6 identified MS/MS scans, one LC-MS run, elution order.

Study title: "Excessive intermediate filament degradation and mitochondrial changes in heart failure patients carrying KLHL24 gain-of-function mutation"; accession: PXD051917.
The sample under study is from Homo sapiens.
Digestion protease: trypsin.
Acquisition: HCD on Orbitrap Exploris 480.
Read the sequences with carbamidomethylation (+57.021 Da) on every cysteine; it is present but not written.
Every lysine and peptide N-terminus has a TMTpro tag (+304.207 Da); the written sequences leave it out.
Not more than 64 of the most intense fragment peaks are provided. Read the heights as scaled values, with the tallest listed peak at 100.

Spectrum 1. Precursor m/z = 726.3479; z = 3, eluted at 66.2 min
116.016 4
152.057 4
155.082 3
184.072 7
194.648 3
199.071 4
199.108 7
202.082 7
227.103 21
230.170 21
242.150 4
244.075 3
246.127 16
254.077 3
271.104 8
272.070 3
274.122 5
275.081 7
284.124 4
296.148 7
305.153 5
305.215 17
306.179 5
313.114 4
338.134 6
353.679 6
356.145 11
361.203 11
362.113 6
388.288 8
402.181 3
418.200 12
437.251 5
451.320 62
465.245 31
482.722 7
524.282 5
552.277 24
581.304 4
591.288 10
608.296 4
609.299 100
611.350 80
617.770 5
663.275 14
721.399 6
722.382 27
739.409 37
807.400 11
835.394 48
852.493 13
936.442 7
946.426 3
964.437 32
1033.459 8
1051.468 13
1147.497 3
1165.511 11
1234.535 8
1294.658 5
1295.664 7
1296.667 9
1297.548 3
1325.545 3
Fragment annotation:
mz,ion
609.299,b3
611.350,y2
451.320,y1
835.394,b5
739.409,y3
964.437,b6
465.245,b1
722.382,y3-NH3
552.277,b2
227.103,int(PE)
305.215,intact tag
246.127,int(CL-CO)
1051.468,b7
852.493,y4
356.145,int(PEE)
1165.511,b8
807.400,a5
591.288,b3-H2O
1033.459,b7-H2O
202.082,int(SN)
275.081,int(NC)
199.108,int(PE-CO)
936.442,a6
184.072,int(SN-H2O)
721.399,y3-H2O
338.134,int(PEE-H2O)
362.113,int(SNC)
274.122,int(CL)
437.251,a1
306.179,y2++
524.282,a2
242.150,int(LQ)
581.304,a3
284.124,int(GPE)
1297.548,a9
1325.545,b9
1147.497,b8-H2O
402.181,int(CLQ)
946.426,b6-H2O
155.082,int(GP)
Match: CSGPEESNCLQCK [very strong]
Elemental formula: C75[13C]14H147N21[15N]4O31S3; Calculated mass: 2176.0208 Da; Mass error: +0.5 ppm; Explained intensity: 80%; Protein's organism: Homo sapiens

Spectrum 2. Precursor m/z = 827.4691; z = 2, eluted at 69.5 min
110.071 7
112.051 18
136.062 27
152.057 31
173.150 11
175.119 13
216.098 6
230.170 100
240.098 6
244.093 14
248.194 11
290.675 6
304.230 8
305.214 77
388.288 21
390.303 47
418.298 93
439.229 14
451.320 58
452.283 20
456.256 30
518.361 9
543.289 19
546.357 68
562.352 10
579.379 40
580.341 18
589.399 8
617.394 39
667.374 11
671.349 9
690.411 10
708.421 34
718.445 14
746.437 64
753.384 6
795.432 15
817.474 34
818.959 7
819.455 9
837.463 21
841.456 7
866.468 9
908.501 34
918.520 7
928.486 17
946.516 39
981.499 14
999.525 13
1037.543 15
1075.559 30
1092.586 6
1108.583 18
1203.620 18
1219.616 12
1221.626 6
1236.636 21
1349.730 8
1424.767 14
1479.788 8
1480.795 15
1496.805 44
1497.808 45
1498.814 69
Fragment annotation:
mz,ion
418.298,b1
305.214,intact tag
546.357,b2
746.437,b4
451.320,y1
390.303,a1
579.379,y2
617.394,b3
946.516,b6
708.421,y3
817.474,b5
908.501,y5
1075.559,b7
1236.636,y8
837.463,y4
1108.583,y7
1203.620,b8
1037.543,y6
718.445,a4
1219.616,y8-NH3
562.352,y2-NH3
690.411,y3-H2O
518.361,a2
819.455,y4-H2O
589.399,a3
918.520,a6
818.959,parent-NH3++
Match: LQAEAEEQK [very strong]
Elemental formula: C59[13C]14H122N14[15N]4O24; Calculated mass: 1652.9230 Da; Mass error: +0.4 ppm; Explained intensity: 55%; Protein's organism: Homo sapiens

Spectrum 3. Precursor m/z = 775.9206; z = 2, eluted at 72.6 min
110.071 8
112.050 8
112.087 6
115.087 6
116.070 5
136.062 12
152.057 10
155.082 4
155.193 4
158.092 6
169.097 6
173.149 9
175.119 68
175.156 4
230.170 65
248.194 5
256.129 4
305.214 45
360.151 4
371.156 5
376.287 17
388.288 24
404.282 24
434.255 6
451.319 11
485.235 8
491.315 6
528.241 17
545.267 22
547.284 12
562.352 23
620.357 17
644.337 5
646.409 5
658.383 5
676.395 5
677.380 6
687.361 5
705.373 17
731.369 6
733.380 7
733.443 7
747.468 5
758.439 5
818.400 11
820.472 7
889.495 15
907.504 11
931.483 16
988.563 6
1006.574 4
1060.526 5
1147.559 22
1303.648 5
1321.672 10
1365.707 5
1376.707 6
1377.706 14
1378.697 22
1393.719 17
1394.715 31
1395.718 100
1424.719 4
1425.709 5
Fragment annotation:
mz,ion
175.119,y1
305.214,intact tag
404.282,b1
1147.559,y11
545.267,y5
620.357,b3
376.287,a1
528.241,y5-NH3
931.483,y9
889.495,b6-H2O
907.504,b6
818.400,y8
733.443,b4
820.472,b5
988.563,b7-H2O
158.092,y1-NH3
112.087,R-NH3 immonium
491.315,b2
731.369,y7
644.337,y6
1060.526,y10
371.156,int(PASD)
360.151,y3-NH3
256.129,int(PAS)
1006.574,b7
Match: VSEISSVPASDR [very strong]
Elemental formula: C59[13C]7H112N16[15N]2O24; Calculated mass: 1549.8272 Da; Mass error: -0.4 ppm; Explained intensity: 41%; Protein's organism: Homo sapiens

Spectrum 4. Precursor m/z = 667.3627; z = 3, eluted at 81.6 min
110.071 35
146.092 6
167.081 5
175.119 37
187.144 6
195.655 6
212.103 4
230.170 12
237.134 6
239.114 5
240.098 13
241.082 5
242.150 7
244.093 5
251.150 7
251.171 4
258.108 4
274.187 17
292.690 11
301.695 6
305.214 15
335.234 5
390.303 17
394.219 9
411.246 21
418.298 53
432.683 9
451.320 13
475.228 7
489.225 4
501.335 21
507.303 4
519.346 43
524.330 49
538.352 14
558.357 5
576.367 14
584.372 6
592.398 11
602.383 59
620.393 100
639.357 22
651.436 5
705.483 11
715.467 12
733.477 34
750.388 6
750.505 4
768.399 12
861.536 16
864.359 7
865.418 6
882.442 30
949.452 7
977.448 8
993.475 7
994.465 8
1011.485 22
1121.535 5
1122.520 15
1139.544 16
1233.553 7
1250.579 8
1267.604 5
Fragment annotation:
mz,ion
620.393,b3
602.383,b3-H2O
418.298,b1
524.330,y4
519.346,b2
175.119,y1
110.071,H immonium
733.477,b4
882.442,y7
1011.485,y8
639.357,y5
501.335,b2-H2O
411.246,y3
274.187,y2
390.303,a1
1139.544,y9
861.536,b5
305.214,intact tag
1122.520,y9-NH3
240.098,int(QE-H2O)
715.467,b4-H2O
768.399,y6
592.398,a3
705.483,a4
394.219,y3-NH3
1250.579,y10-NH3
994.465,y8-NH3
242.150,int(LQ)
251.150,int(LH)
993.475,y8-H2O
865.418,y7-NH3
237.134,int(HV)
750.388,y6-H2O
1267.604,y10
244.093,int(EN)
1121.535,y9-H2O
507.303,y4-NH3
258.108,int(QE)
Match: ITTLQQENEDLHVR [very strong]
Elemental formula: C79[13C]7H143N23[15N]2O29; Calculated mass: 1999.0659 Da; Mass error: +0.2 ppm; Explained intensity: 80%; Protein's organism: Homo sapiens

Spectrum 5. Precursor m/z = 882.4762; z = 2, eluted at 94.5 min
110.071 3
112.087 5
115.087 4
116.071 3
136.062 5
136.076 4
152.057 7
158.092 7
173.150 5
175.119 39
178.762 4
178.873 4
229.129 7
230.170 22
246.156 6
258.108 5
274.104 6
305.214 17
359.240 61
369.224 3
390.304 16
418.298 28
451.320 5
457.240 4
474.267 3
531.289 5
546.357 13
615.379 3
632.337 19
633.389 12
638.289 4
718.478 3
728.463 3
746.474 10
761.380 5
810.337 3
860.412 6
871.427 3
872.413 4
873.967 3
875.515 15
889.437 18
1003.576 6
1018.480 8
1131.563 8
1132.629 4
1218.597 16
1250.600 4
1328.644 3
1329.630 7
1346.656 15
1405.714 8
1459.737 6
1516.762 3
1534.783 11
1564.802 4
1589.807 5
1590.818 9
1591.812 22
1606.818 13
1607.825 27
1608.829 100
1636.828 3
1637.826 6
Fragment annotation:
mz,ion
359.240,y3
175.119,y1
418.298,b1
632.337,y6
889.437,y8
305.214,intact tag
1218.597,y11
390.304,a1
1346.656,y12
875.515,b5
546.357,b2
633.389,b3
746.474,b4
1018.480,y9
1131.563,y10
1405.714,b10
1329.630,y12-NH3
158.092,y1-NH3
229.129,y2-NH3
246.156,y2
274.104,int(TGD)
1003.576,b6
112.087,R-NH3 immonium
761.380,y7
258.108,int(EQ)
531.289,y5
872.413,y8-NH3
457.240,y4-NH3
615.379,b3-H2O
718.478,a4
873.967,parent-NH3++
1328.644,y12-H2O
871.427,y8-H2O
728.463,b4-H2O
474.267,y4
Match: LQSLEQETGDIAR [very strong]
Elemental formula: C68[13C]7H127N19[15N]2O27; Calculated mass: 1762.9386 Da; Mass error: -0.4 ppm; Explained intensity: 57%; Protein's organism: Homo sapiens

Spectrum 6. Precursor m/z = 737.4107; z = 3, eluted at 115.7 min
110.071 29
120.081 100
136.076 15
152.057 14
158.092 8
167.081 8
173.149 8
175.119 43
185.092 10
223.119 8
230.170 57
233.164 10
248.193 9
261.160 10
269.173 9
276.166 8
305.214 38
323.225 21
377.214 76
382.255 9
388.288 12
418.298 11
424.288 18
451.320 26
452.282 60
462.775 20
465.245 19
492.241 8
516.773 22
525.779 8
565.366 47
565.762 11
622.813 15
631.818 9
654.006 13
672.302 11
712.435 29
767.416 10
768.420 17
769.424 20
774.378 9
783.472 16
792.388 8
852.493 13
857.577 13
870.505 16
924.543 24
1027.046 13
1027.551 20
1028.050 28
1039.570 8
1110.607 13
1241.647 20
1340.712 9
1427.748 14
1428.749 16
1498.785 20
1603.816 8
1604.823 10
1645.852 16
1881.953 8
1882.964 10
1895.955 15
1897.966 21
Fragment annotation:
mz,ion
120.081,F immonium
377.214,y3
452.282,b1
565.366,b2
175.119,y1
305.214,intact tag
712.435,b3
924.543,y5
1241.647,y8
462.775,y5++
1498.785,y11
424.288,a1
783.472,b4
1645.852,y12
870.505,b5
1428.749,y10 13C
1427.748,y10
852.493,b5-H2O
1110.607,y7
261.160,int(LF)
233.164,int(LF-CO)
1340.712,y9
1039.570,y6
276.166,y2
158.092,y1-NH3
492.241,y4
Match: FLFASVMADKDTTR [very strong]
Elemental formula: C87[13C]14H162N20[15N]4O28S; Calculated mass: 2209.2062 Da; Mass error: +1.8 ppm; Explained intensity: 54%; Protein's organism: Homo sapiens